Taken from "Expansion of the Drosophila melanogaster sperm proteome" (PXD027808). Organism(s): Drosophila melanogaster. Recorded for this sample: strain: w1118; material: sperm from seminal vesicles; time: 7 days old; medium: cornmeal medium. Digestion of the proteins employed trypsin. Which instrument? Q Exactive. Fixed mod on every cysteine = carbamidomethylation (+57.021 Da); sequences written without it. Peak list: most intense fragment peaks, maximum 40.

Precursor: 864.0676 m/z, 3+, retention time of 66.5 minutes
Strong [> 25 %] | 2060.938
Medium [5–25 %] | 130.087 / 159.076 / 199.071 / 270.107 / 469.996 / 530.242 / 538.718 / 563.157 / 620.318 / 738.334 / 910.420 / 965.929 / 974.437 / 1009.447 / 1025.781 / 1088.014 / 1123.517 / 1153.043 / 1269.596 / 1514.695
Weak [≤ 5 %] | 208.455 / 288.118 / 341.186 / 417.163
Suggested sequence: ASEELIETLEDHQGQLQNM[Dioxidation]ASSK (35%); or something unlisted (65%)
Neutral mass: 2589.181 Da
Matched peaks: {"y1-NH3": 130.087, "b2": 159.076, "b3-H2O": 270.107, "b3": 288.118, "b4": 417.163, "b5": 530.242, "y13^2": 738.334, "y8": 910.420, "y17-NH3^2": 965.929, "y17^2": 974.437, "y18": 2060.938}